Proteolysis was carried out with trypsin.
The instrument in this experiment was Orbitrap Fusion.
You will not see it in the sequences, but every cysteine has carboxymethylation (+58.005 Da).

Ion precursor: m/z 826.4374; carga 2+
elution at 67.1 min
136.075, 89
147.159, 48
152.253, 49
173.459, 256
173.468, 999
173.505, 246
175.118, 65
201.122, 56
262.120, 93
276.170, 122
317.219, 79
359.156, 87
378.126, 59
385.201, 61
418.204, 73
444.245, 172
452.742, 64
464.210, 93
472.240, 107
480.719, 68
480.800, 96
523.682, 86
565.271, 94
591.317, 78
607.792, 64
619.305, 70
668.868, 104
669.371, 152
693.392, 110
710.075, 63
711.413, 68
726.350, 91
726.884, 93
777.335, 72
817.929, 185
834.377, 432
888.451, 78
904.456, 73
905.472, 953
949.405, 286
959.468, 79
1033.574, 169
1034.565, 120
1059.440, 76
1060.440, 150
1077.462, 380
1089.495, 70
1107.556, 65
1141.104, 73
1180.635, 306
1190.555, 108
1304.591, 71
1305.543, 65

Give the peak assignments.
317.22 y3 +GLK | 693.39 y6 +TFQ | 905.47 y8 +PD | 1033.57 y9 +K | 1180.64 y10 +F | 668.87 y12^2 +GV | 201.12 b2 +LS | 472.24 b5 +DGV | 619.31 b6 +F | 959.47 b9 +KPD | 888.45 y8-NH3 | 1190.56 b11-NH3 | 444.25 a5 | 591.32 a6 | 817.93 precursor-NH3^2 | 359.16 internal SDGV | 669.37 y12^2 M+1

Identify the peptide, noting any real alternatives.
LSDGVFKPDTFQGLK - 99%

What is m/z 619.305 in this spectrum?
m/z 619.305 corresponds to b6, i.e. the first 6 residues (LSDGVF), charge 1+.

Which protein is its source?
Proline and arginine rich end leucine rich repeat protein (PRELP, A0A8D0N186), residues 249 to 263.

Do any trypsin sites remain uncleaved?
No missed sites.